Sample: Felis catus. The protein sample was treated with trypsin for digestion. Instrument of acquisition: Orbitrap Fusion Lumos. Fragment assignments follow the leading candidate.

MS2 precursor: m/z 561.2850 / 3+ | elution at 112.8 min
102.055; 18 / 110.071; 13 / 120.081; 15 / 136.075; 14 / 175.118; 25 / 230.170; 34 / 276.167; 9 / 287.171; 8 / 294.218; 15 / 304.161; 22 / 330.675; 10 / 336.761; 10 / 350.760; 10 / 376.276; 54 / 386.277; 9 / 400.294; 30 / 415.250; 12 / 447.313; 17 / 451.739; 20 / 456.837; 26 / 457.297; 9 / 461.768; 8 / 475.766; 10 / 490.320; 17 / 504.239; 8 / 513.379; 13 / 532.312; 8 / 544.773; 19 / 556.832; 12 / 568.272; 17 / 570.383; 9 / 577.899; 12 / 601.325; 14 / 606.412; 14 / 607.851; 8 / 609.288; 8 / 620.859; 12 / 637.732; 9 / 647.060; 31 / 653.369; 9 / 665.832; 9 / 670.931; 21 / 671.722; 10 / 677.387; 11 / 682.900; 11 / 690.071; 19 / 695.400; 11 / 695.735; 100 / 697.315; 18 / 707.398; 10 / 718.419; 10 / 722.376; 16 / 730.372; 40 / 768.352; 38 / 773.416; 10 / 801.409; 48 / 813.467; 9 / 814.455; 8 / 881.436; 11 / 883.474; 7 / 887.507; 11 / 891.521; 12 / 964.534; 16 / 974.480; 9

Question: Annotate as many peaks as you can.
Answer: 102.055 is imm(E), 136.075 is imm(Y), 175.118 is y1, 230.170 is intact tag, 276.167 is y2, 415.250 is b2, 568.272 is y4, 601.325 is b3, 697.315 is y5, 730.372 is b4, 768.352 is y6, 773.416 is a5, 801.409 is b5, 881.436 is y7

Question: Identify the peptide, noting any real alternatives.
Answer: (+229.16)-QGWEALAEYETR (prob. 99%)

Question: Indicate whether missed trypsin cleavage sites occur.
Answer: No site was missed.

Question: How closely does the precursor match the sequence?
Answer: The deviation from the calculated m/z of 561.2843 is +1.3 ppm.